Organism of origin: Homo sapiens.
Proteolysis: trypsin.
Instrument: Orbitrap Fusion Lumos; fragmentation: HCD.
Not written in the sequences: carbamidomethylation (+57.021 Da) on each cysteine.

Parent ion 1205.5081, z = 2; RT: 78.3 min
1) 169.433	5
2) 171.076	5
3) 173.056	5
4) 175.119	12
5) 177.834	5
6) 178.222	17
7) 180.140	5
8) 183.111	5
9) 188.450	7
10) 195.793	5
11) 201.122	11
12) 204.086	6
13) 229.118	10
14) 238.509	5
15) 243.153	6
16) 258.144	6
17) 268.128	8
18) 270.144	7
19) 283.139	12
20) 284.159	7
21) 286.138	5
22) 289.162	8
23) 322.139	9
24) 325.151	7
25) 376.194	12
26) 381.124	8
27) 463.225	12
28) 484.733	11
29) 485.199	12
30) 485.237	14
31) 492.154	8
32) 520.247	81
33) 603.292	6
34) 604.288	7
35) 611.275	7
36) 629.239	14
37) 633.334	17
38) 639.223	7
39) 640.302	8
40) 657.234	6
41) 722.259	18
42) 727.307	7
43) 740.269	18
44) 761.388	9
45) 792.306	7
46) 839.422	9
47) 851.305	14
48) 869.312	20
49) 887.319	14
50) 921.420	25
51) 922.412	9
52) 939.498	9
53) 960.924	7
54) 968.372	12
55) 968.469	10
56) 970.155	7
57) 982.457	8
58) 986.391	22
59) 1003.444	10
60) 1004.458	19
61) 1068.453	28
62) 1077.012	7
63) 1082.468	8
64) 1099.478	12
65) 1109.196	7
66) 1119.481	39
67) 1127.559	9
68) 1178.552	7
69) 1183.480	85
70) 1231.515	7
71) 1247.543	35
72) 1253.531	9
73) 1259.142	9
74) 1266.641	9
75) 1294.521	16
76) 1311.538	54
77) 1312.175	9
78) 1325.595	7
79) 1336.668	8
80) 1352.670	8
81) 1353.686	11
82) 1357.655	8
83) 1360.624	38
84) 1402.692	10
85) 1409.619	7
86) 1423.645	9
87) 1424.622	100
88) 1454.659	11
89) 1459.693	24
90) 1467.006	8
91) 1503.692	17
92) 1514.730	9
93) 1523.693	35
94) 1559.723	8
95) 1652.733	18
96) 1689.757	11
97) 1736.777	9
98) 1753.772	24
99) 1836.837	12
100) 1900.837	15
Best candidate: EGYCFTEVLQN(+0.98)M(+15.99)CQIGSSNR
Assignment confidence: 0.99
Runners-up: none in contention
Calculated mass: 2409.0035 Da
Bonds covered: 16 of 19
Source protein: Fibrillin-1 (FBN1, P35555)
Protein positions: 2336-2355
Precursor neutral mass: 2409.002 Da
Residues the ladder does not order: E1-C4
Peak labels: 175.119: y1+ +R | 289.162: y2+ +N | 376.194: y3+ +S | 463.225: y4+ +S | 520.247: y5+ +G | 633.334: y6+ +I | 761.388: y7+ +Q | 921.420: y8+ +C | 1068.453: y9+ +M(+15.99) | 1183.480: y10+ +N(+0.98) | 1311.538: y11+ +Q | 1424.622: y12+ +L | 1523.693: y13+ +V | 1652.733: y14+ +E | 1753.772: y15+ +T | 1900.837: y16+ +F | 657.234: b5+ | 887.319: b7+ +TE | 986.391: b8+ +V | 1099.478: b9+ +L | 1004.458: y9-CH4SO+ | 1119.481: y10-CH4SO+ | 1247.543: y11-CH4SO+ | 1294.521: y11-NH3+ | 1360.624: y12-CH4SO+ | 1459.693: y13-CH4SO+ | 492.154: b4-H2O+ | 639.223: b5-H2O+ | 740.269: b6-H2O+ | 869.312: b7-H2O+ | 968.372: b8-H2O+ | 322.139: a3+ | 629.239: a5+ | 201.122: int. EV-CO | 229.118: int. EV | 258.144: int. IGS | 381.124: int. GYC